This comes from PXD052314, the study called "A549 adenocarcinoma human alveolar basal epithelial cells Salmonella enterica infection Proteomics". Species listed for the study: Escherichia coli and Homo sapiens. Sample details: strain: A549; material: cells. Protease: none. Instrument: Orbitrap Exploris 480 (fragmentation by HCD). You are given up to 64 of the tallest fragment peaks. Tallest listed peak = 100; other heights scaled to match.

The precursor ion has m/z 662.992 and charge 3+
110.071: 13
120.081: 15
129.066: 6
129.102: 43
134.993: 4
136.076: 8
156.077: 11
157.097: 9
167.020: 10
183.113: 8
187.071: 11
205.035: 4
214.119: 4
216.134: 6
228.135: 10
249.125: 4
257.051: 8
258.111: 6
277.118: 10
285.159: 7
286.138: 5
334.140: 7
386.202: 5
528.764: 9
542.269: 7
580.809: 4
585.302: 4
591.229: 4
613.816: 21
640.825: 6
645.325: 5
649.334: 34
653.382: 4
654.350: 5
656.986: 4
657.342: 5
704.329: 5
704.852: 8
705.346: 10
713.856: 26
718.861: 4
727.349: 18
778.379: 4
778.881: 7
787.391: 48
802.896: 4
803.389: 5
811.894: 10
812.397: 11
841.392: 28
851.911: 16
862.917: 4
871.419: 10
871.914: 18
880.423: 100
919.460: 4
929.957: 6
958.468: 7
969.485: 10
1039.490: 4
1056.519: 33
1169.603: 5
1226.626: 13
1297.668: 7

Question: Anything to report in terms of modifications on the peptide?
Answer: None.

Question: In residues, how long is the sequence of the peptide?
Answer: Length: 19 residues.

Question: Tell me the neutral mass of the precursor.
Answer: Neutral mass: 1985.954 Da; formula: (m/z − 1.00728) × 3.

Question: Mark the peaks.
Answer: 110.071 [immonium H]; 120.081 [immonium F]; 129.066 [b2]; 129.102 [GV-28 internal]; 156.077 [y1]; 157.097 [GV internal]; 187.071 [GE internal]; 214.119 [GVG internal]; 216.134 [SK internal]; 228.135 [b3]; 249.125 [EF-28 internal]; 258.111 [EAG internal]; 277.118 [EF internal]; 285.159 [b4]; 286.138 [VGE internal]; 334.140 [GEF internal]; 528.764 [y9^2]; 542.269 [y4]; 585.302 [y10^2]; 613.816 [y11^2]; 640.825 [y12-17^2]; 649.334 [y12^2]; 656.986 [precursor-18^3]; 704.852 [y13-18^2]; 705.346 [y13-17^2]; 713.856 [y13^2]; 727.349 [y6]; 778.379 [y14-18^2]; 778.881 [y14-17^2]; 787.391 [y14^2]; 841.392 [y7]; 851.911 [y15^2]; 871.419 [y16-18^2]; 871.914 [y16-17^2]; 880.423 [y16^2]; 929.957 [y17^2]; 958.468 [y18^2]; 969.485 [y8]; 1039.490 [y9-17]; 1056.519 [y9]; 1169.603 [y10]; 1226.626 [y11]; 1297.668 [y12]

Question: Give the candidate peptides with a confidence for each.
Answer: AGVGEFEAGISKNGQTREH
ID confidence: 99%

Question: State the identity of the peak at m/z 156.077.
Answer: The annotation at m/z 156.077 is y1, which stands for the last residue (H), charge 1+.